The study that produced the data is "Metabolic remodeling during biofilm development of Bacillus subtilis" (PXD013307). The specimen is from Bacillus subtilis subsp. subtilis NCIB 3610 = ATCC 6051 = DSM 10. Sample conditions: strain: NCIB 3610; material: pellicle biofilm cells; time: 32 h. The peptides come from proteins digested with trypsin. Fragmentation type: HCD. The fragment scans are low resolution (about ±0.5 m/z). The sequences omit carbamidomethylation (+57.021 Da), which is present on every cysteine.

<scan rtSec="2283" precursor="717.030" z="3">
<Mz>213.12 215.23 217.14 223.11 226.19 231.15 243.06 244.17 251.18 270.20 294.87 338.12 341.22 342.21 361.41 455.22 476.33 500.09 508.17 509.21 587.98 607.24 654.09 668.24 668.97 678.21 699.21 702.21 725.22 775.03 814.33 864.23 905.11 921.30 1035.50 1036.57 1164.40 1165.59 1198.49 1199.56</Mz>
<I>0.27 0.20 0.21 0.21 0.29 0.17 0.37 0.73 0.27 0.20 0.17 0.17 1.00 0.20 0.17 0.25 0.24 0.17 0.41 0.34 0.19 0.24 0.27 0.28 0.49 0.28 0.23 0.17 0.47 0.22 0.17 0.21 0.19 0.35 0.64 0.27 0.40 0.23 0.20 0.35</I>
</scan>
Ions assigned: y2 (244.17); y3 (341.22); y4 (455.22); y7 (814.33); y8++ (476.33); b2 (270.20); b9 (1035.50); b10 (1198.49); b11++ (668.24); b12++ (725.22); b15++ (905.11); y2-H2O (226.19); b4-NH3 (500.09); b9 isotope (1036.57)
Peptide: RICSVCGTTYHLVFNPPK 99%
Modified residues: only the fixed ones
Bond coverage: 8 of 17
Source protein: Adenylate kinase (adk, P16304)
Residues: 128-145
Measured neutral mass: 2148.068 Da
Order taken from the database: R1-I2, C3-T9, V13-F14, P17-K18